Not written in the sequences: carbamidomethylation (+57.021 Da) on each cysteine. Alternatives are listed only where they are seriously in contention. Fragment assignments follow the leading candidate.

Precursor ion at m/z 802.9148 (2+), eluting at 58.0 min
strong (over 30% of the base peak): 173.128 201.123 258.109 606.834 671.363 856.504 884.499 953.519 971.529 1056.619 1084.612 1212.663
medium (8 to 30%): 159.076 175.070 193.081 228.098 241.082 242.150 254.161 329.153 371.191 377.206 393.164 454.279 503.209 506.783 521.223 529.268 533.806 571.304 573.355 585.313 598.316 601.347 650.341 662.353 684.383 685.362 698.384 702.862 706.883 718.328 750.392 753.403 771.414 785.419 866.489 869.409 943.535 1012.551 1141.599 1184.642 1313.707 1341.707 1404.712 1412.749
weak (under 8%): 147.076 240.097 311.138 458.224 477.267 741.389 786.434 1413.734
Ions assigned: 173.128 [a2], 884.499 [b8], 1084.612 [b10], 1212.663 [b11], 971.529 [b9], 1056.619 [a10], 856.504 [a8], 671.363 [b12^2+], 201.123 [b2], 953.519 [b9-18], 606.834 [b11^2+], 258.109 [internal QE], 1341.707 [b12], 1404.712 [y13], 702.862 [y13^2+], 454.279 [b4], 193.081 [y2], 601.347 [b5], 785.419 [b7], 684.383 [internal PRFPSV], 943.535 [a9], 706.883 [b13^2+], 242.150 [internal LQ], 254.161 [internal PR], 1412.749 [b13], 598.316 [b11-17^2+], 533.806 [b10-18^2+], 371.191 [internal LQE], 750.392 [b14^2+], 521.223 [y5], 159.076 [internal AS], 503.209 [y5-18], 662.353 [b12-18^2+], 175.070 [y2-18], 585.313 [internal PRFPS], 393.164 [y4], 866.489 [b8-18], 741.389 [b14-18^2+], 458.224 [internal SLQE], 477.267 [b9-18^2+], 240.097 [internal QE-18]
Match: SLPRFPSVSLQEASS, probability 0.99
Formula: C70H113N19O24
Monoisotopic mass: 1603.8206 Da
Mass error: -3.4 ppm
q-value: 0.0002
Precursor neutral mass: 1603.815 Da

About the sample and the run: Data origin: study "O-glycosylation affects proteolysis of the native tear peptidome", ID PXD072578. Organism(s): Homo sapiens. The sample: material: tear fluid; extract: endogenous peptides (10 kDa filtrate). Protease treatment was omitted before the peptides were measured. How were the spectra acquired? On Orbitrap Eclipse, using HCD.